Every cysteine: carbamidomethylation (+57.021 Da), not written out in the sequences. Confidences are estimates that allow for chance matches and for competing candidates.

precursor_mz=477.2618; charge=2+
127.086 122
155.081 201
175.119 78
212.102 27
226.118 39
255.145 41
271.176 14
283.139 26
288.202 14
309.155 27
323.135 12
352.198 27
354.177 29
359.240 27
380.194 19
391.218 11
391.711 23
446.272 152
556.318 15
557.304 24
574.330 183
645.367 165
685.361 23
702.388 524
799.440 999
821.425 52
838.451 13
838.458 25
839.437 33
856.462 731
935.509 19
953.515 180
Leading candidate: PGAGGSPALAR (85%); or none of these (15%)
Mods: none; Error: +0.0 ppm; Matched intensity: 65%
Peak assignments:
- y1 +R, 175.119
- y3 +LA, 359.240
- y9, 799.440
- y10 +G, 856.462
- b2 +PG, 155.081
- b3 +A, 226.118
- b4 +G, 283.139
- y9-H2O²⁺, 391.218
- y9-NH3²⁺, 391.711
- y10-H2O, 838.451
- y10-NH3, 839.437
- a2, 127.086
- a4, 255.145
- parent, 953.515

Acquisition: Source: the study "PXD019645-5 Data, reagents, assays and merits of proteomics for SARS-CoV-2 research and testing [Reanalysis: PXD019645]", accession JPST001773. The protein sample was treated with trypsin for digestion. Data were collected on Orbitrap Fusion Lumos.